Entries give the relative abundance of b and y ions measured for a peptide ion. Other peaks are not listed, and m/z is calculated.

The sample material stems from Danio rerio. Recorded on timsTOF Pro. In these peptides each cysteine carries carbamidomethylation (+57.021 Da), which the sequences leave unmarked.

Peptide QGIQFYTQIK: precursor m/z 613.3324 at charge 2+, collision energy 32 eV
260.1969 <39> y2
299.1714 <100> b3
388.2554 <56> y3
427.2299 <38> b4
489.3031 <30> y4
574.2984 <51> b5
652.3665 <70> y5
737.3617 <14> b6
799.4349 <55> y6
838.4094 <23> b7
927.4935 <70> y7
966.4680 <20> b8
1040.5775 <10> y8
1079.5520 <12> b9
1097.5990 <44> y9

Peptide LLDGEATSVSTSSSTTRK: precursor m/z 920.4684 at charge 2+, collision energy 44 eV
303.2139 <77> y2
342.2024 <14> b3
399.2238 <63> b4
404.2616 <47> y3
505.3093 <56> y4
528.2664 <100> b5
592.3413 <63> y5
599.3035 <77> b6
679.3734 <78> y6
700.3512 <58> b7
766.4053 <40> y7
787.3832 <58> b8
867.4531 <78> y8
886.4517 <19> b9
954.4850 <12> y9
973.4836 <28> b10
1053.5535 <36> y10
1140.5854 <54> y11
1241.6332 <27> y12
1312.6703 <13> y13
1436.6750 <14> b15
1441.7129 <13> y14
1498.7344 <15> y15

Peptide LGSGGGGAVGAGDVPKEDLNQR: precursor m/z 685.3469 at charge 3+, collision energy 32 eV
303.1775 <26> y2
315.1663 <44> b4
372.1878 <33> b5
417.2205 <17> y3
429.2092 <23> b6
451.7382 <46> y7 2+
486.2307 <23> b7
500.2645 <59> y8 2+
530.3045 <35> y4
549.7988 <62> y9 2+
557.2678 <41> b8
607.3122 <36> y10 2+
635.8229 <36> y11 2+
645.3315 <48> y5
656.3362 <59> b9
671.3415 <41> y12 2+
699.8522 <77> y13 2+
713.3577 <9> b10
749.3864 <61> y14 2+
774.3741 <74> y6
784.3948 <9> b11
784.9050 <49> y15 2+
813.4157 <50> y16 2+
841.4163 <9> b12
841.9265 <69> y17 2+
870.4372 <43> y18 2+
898.9479 <60> y19 2+
902.4690 <8> y7
942.4639 <100> y20 2+
956.4432 <8> b13
970.9747 <35> y21 2+
999.5218 <32> y8
1055.5116 <39> b14
1098.5902 <38> y9
1213.6172 <11> y10
1270.6385 <16> y11
1497.7656 <22> y14

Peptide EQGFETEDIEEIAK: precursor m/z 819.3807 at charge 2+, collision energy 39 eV
218.1499 <18> y2
258.1085 <13> b2
315.1299 <38> b3
331.2340 <16> y3
460.2766 <57> y4
462.1983 <5> b4
589.3192 <56> y5
591.2409 <6> b5
692.2886 <21> b6
702.4033 <100> y6
817.4302 <47> y7
821.3312 <18> b7
936.3582 <5> b8
946.4728 <56> y8
1047.5205 <59> y9
1049.4421 <12> b9
1176.5630 <22> y10
1323.6315 <5> y11
1380.6530 <13> y12

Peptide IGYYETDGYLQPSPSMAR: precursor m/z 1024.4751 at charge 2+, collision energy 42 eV
334.1761 <88> b3
377.1966 <23> y3
497.2395 <85> b4
561.2814 <100> y5
626.2820 <23> b5
648.3134 <75> y6
745.3661 <88> y7
842.3567 <37> b7
873.4247 <38> y8
899.3781 <25> b8
986.5088 <48> y9
1062.4415 <17> b9
1175.5255 <19> b10
1303.5841 <48> b11

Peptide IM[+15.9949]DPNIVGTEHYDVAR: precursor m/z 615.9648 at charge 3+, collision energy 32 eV
246.1561 <37> y2
261.1267 <51> b2
312.1610 <8> y5 2+
345.2245 <64> y3
376.1537 <38> b3
380.6905 <50> y6 2+
445.2118 <46> y7 2+
460.2514 <40> y4
495.7356 <33> y8 2+
524.2463 <47> y9 2+
573.7805 <100> y10 2+
587.2494 <20> b5
612.2899 <33> b11 2+
623.3148 <24> y5
630.3226 <71> y11 2+
687.3441 <58> y12 2+
700.3334 <46> b6
735.8704 <57> y13 2+
760.3737 <57> y6
793.3839 <31> y14 2+
799.4019 <10> b7
866.9016 <34> y15 2+
889.4163 <45> y7
990.4639 <60> y8
1047.4854 <41> y9
1086.5135 <7> b10
1146.5538 <18> y10
1259.6378 <46> y11
1373.6808 <17> y12

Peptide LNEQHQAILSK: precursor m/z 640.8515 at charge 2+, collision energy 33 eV
228.1343 <37> b2
234.1448 <73> y2
347.2289 <70> y3
357.1768 <91> b3
485.2354 <44> b4
531.3501 <49> y5
622.2944 <25> b5
659.4086 <26> y6
750.3529 <100> b6
796.4676 <85> y7
821.3900 <92> b7
924.5261 <10> y8
934.4741 <46> b8
1047.5582 <48> b9
1053.5687 <30> y9
1134.5902 <11> b10

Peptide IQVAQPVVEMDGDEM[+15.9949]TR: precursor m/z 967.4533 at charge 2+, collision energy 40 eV
242.1499 <100> b2
276.1666 <10> y2
341.2183 <29> b3
412.2554 <9> b4
540.3140 <63> b5
552.2446 <8> y4
637.3668 <8> b6
724.2930 <32> y6
736.4352 <10> b7
835.5036 <9> b8
839.3199 <19> y7
964.5462 <37> b9
1095.5867 <17> b10
1099.4031 <26> y9
1198.4714 <17> y10
1210.6136 <9> b11
1394.5927 <28> y12

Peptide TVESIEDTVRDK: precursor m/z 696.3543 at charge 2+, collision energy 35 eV
201.1234 <14> b2
330.1660 <35> b3
417.1980 <47> b4
418.2408 <44> y3
517.3093 <67> y4
530.2820 <31> b5
618.3569 <88> y5
659.3246 <51> b6
733.3839 <69> y6
774.3516 <12> b7
862.4265 <100> y7
875.3993 <12> b8
974.4677 <53> b9
975.5106 <47> y8
1062.5426 <44> y9
1130.5688 <36> b10
1191.5852 <31> y10
1290.6536 <35> y11

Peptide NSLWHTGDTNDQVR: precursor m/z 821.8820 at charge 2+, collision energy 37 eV
315.1663 <75> b3
402.2459 <40> y3
501.2456 <25> b4
631.3158 <21> y5
638.3045 <60> b5
732.3635 <92> y6
739.3522 <100> b6
904.4119 <46> y8
1005.4596 <44> y9
1142.5184 <38> y10
1241.5182 <52> b11
1369.5768 <17> b12

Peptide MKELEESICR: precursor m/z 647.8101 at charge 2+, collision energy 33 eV
260.1427 <38> b2
335.1496 <23> y2
389.1853 <100> b3
448.2337 <13> y3
502.2694 <32> b4
535.2657 <42> y4
631.3120 <18> b5
664.3083 <66> y5
793.3509 <64> y6
906.4349 <29> y7
960.4706 <22> b8
1035.4775 <42> y8
1163.5725 <10> y9

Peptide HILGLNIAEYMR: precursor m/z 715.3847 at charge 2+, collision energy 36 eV
251.1503 <78> b2
364.2343 <46> b3
421.2558 <51> b4
469.2228 <15> y3
534.3398 <52> b5
598.2654 <50> y4
669.3025 <21> y5
761.4669 <42> b7
782.3865 <47> y6
832.5040 <33> b8
896.4294 <49> y7
961.5466 <13> b9
1009.5135 <10> y8
1066.5350 <100> y9
1124.6099 <9> b10
1179.6190 <10> y10
1255.6504 <10> b11
1292.7031 <22> y11